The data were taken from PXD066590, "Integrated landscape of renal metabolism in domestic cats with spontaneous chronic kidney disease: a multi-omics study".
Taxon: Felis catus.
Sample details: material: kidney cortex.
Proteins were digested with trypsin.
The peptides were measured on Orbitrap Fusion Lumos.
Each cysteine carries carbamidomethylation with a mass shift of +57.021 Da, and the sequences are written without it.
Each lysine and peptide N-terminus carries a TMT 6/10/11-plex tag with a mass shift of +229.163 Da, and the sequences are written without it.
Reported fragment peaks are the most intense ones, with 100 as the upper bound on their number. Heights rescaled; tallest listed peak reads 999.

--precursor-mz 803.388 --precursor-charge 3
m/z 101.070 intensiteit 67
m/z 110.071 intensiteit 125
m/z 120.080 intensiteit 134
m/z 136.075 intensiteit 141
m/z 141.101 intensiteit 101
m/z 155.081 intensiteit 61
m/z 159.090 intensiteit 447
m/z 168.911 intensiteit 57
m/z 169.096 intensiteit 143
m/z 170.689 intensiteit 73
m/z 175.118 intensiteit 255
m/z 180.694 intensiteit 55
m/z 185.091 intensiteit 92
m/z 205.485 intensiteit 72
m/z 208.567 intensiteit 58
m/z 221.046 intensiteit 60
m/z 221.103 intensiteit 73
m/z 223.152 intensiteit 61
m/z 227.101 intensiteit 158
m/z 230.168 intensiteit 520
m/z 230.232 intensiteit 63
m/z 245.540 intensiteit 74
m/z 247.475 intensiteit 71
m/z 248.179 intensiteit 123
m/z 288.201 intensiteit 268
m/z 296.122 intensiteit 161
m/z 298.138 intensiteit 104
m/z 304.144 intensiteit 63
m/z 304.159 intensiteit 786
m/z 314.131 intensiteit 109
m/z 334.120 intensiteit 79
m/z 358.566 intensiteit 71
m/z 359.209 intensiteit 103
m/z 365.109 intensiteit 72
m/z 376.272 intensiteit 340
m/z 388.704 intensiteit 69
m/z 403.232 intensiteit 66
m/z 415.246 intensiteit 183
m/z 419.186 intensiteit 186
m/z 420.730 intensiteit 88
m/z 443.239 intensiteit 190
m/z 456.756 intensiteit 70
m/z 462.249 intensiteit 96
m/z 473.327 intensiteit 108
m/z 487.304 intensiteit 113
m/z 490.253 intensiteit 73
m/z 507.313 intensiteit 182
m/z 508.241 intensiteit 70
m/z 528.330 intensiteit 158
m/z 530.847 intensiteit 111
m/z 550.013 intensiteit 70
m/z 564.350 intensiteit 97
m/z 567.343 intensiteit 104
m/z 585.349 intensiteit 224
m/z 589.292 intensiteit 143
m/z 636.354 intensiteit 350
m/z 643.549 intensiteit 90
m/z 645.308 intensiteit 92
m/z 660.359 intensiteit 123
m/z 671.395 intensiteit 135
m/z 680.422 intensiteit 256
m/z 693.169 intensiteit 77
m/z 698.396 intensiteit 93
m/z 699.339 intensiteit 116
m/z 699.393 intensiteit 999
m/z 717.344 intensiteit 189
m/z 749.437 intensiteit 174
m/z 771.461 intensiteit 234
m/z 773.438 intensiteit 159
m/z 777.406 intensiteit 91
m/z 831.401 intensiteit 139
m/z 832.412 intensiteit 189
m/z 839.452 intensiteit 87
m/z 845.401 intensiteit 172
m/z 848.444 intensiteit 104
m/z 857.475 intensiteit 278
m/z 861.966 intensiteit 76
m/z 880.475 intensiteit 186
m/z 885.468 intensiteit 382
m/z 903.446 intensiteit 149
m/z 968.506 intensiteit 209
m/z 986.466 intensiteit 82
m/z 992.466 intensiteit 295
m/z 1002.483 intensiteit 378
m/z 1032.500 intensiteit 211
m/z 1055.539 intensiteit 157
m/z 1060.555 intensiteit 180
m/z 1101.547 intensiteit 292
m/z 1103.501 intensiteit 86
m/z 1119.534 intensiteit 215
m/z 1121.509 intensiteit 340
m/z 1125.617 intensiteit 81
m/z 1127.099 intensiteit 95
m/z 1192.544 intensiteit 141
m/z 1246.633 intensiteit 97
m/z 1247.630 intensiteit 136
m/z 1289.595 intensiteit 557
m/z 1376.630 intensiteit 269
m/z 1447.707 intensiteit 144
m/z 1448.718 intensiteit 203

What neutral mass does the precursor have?
By the relation M = (m/z − 1.00728) × 3, M is 2407.142 Da.

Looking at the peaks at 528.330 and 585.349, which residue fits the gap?
The spacing comes out at 57.019. That corresponds to glycine (G), residue mass 57.021.

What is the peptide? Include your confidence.
GQLGNWM[Oxidation]SPAEFQQAVDER
ID confidence: 0.99

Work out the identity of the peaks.
  101.070 imm Q
  120.080 imm F
  141.101 int. PA-CO
  159.090 imm W
  169.096 int. PA
  175.118 y1+
  185.091 int. SP
  230.168 whole tag
  298.138 int. PAE
  304.159 y2+
  334.120 int. WM[Oxidation]
  415.246 b2+
  419.186 y3+
  528.330 b3+
  567.343 b4-H2O+
  585.349 b4+
  589.292 y5+
  645.308 y11++
  671.395 a5+
  699.339 y6-H2O+
  699.393 b5+
  717.344 y6+
  845.401 y7+
  857.475 a6+
  885.468 b6+
  968.506 b7-CH4SO+
  992.466 y8+
  1032.500 b7+
  1055.539 b8-CH4SO+
  1103.501 y9-H2O+
  1119.534 b8+
  1121.509 y9+
  1192.544 y10+
  1289.595 y11+
  1376.630 y12+

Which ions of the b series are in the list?
b2, b3, b4, b5, b6, b7 and b8.

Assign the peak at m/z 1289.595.
mz=1289.595; ion=y11+; description=the last 11 residues (PAEFQQAVDER), charge 1+